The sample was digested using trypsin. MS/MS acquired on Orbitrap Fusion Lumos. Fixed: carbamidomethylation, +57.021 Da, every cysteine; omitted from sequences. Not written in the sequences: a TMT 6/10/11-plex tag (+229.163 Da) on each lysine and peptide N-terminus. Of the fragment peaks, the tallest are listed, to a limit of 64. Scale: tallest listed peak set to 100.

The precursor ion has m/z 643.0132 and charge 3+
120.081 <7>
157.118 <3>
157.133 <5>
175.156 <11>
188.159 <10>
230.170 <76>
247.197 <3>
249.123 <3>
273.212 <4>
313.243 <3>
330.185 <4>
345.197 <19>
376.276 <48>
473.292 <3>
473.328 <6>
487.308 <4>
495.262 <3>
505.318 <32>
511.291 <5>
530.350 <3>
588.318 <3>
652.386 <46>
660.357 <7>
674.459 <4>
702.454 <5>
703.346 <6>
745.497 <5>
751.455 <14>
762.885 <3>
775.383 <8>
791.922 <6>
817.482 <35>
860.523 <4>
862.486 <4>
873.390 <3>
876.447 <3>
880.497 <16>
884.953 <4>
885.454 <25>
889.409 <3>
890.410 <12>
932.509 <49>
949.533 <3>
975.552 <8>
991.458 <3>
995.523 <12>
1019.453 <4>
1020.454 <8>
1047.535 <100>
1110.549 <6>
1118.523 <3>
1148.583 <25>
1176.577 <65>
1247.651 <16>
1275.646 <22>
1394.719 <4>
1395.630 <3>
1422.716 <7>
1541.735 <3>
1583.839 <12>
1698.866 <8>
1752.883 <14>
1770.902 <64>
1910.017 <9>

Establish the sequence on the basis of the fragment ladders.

Precursor record: m/z 643.0132 | charge 3+ | neutral mass 1926.018 Da.

y-ion series, C-terminus onward, starting at 19.018 (water plus a proton):
y1 376.276: +357.258 = K(+229.16)
y2 505.318: +129.042 = E
y3 652.386: +147.068 = F
y4 751.455: +99.069 = V
y5 880.497: +129.042 = E
y6 995.523: +115.026 = D
y7 1110.549: +115.026 = D
From: last y ion; to: whole peptide (MH+); difference: 816.48 = a gap of unknown composition

Take a proton (1.007) as the start and read the b series from the N-terminus:
b1 345.197: +344.190 = D with the terminal +229.16
b2 702.454: +357.257 = K(+229.16)
b3 817.482: +115.028 = D
b4 932.509: +115.027 = D
b5 1047.535: +115.026 = D
b6 1176.577: +129.042 = E
b7 1275.646: +99.069 = V
b8 1422.716: +147.070 = F
End of the b ladder to MH+ - H2O: 486.30 = a gap that fits E + K(+229.16) (order open)

It matches DKDDDEVFEK, which is 1926.019 Da by calculation.

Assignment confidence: confident
Peak identities:
* 376.276 = y1
* 505.318 = y2
* 652.386 = y3
* 751.455 = y4
* 880.497 = y5
* 995.523 = y6
* 1110.549 = y7
* 791.922 = y9 2+
* 345.197 = b1
* 702.454 = b2
* 817.482 = b3
* 932.509 = b4
* 1047.535 = b5
* 1176.577 = b6
* 1275.646 = b7
* 1422.716 = b8
* 487.308 = y2-H2O
* 862.486 = y5-H2O
* 703.346 = b8-NH3 2+
* 674.459 = a2
* 1148.583 = a6
* 1247.651 = a7
* 1394.719 = a8
* 473.292 = int KD
* 588.318 = int KDD
* 120.081 = imm F
* 230.170 = cleaved tag